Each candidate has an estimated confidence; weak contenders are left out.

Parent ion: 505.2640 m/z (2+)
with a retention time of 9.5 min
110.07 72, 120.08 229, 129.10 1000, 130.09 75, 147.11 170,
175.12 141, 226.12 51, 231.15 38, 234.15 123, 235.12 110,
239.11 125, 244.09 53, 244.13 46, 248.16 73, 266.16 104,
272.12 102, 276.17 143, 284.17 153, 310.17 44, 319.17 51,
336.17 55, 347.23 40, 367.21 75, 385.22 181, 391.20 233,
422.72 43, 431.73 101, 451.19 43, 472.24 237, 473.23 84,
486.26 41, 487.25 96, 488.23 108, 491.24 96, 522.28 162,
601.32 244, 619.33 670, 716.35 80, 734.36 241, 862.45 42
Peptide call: FKDPHTHK
Conf.: near certain
Modified residues: none
Calculated monoisotopic mass: 1008.5141 Da
Cleavages seen: 7 of 7
Source protein: Protein tyrosine phosphatase type IVA 3 (PTP4A3, O75365)
Protein positions: 160-167
Species: Homo sapiens
Measured neutral mass: 1008.513 Da
Order not fixed by the main ion series: none
Peaks accounted for: y1 at 147.11, y2 at 284.17, y3 at 385.22, y4 at 522.28, y5 at 619.33, y5^2 at 310.17, y6 at 734.36, y7 at 862.45, y7^2 at 431.73, b2 at 276.17, b3 at 391.20, y1-18 at 129.10, y1-17 at 130.09, y2-18 at 266.16, y3-18 at 367.21, y5-18 at 601.32, y6-18 at 716.35, y7-18^2 at 422.72, internal PH at 235.12, internal HT at 239.11, internal KD at 244.13, internal PHT at 336.17, internal DPHT at 451.19, internal PHTH at 473.23, Imm-H at 110.07, Imm-F at 120.08

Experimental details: The biological source of the sample is Homo sapiens. Sample details: clinical group: histologically normal; time: adult; material: retina; extract: SDS-PAGE gel protein fractionation; method: gel fractionation, LTQ Orbitrap Elite; fraction: 20. Enzyme: trypsin. The technique used to fragment the peptides was HCD.